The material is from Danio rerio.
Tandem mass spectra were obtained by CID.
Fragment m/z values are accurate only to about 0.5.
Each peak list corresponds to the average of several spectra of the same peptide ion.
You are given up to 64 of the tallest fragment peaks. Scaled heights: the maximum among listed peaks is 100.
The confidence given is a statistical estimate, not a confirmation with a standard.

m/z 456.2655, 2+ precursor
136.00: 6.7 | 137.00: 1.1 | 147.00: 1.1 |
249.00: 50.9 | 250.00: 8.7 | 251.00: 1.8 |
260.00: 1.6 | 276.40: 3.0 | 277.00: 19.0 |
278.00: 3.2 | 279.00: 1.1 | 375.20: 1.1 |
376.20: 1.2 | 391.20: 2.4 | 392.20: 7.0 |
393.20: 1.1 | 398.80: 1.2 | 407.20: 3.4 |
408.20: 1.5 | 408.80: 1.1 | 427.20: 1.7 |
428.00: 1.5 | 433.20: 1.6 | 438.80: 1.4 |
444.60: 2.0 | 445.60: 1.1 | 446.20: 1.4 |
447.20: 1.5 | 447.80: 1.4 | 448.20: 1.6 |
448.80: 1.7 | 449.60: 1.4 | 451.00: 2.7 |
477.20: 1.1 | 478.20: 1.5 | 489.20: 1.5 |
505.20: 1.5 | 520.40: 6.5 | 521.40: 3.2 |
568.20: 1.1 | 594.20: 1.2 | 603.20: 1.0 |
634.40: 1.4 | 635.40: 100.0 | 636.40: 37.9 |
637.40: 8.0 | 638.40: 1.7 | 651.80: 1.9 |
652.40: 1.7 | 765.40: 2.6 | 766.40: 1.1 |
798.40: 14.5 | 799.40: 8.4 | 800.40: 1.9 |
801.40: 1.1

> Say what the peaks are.
407.20: y3, 520.40: y4, 635.40: y5, 798.40: y6, 277.00: b2, 392.20: b3, 765.40: b6, 249.00: a2, 136.00: imm Y, 393.20: b3 iso1, 636.40: y5 iso1, 766.40: b6 iso1, 799.40: y6 iso1

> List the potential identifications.
* LYDLFLK 99%

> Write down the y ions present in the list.
y3, y4, y5 and y6.

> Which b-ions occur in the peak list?
b2, b3 and b6.

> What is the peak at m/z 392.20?
You are looking at b3 at m/z 392.20, which corresponds to the first 3 residues (LYD), charge 1+.